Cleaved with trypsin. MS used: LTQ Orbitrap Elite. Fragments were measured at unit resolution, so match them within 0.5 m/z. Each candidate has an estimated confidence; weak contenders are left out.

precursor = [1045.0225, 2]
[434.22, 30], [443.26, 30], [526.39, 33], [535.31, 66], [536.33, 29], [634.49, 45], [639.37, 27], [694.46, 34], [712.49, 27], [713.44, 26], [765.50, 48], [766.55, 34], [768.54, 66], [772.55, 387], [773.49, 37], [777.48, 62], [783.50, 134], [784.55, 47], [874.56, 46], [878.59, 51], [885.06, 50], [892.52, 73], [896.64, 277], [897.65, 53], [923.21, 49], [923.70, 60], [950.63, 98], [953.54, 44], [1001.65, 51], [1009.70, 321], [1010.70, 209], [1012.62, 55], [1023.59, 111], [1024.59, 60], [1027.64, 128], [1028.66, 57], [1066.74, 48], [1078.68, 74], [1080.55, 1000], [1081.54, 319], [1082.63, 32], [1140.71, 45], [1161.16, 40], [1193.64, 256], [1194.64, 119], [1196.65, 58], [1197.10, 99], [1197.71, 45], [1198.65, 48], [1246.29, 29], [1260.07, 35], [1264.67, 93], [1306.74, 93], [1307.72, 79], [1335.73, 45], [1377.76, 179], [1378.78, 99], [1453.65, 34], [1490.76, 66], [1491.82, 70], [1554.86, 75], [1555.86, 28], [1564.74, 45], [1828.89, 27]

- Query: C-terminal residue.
  Lysine, written K.

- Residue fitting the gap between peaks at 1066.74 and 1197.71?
  That is a gap of 130.97, so it matches methionine (M) (residue mass 131.04).

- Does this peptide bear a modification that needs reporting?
  No, there is none to report.

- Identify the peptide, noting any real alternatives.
  ELQDIIAILGMDELSADDK (prob. 99%)

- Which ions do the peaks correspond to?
  535.31: y5
777.48: y7
892.52: y8
1023.59: y9
1080.55: y10
1193.64: y11
1306.74: y12
1377.76: y13
1490.76: y14
712.49: b6
783.50: b7
896.64: b8
1009.70: b9
1066.74: b10
1197.71: b11
1554.86: b14
874.56: y8-H2O
694.46: b6-H2O
765.50: b7-H2O
878.59: b8-H2O
536.33: y5 isotope
784.55: b7 isotope
897.65: b8 isotope
1010.70: b9 isotope
1024.59: y9 isotope
1081.54: y10 isotope
1194.64: y11 isotope
1307.72: y12 isotope
1378.78: y13 isotope
1491.82: y14 isotope
1555.86: b14 isotope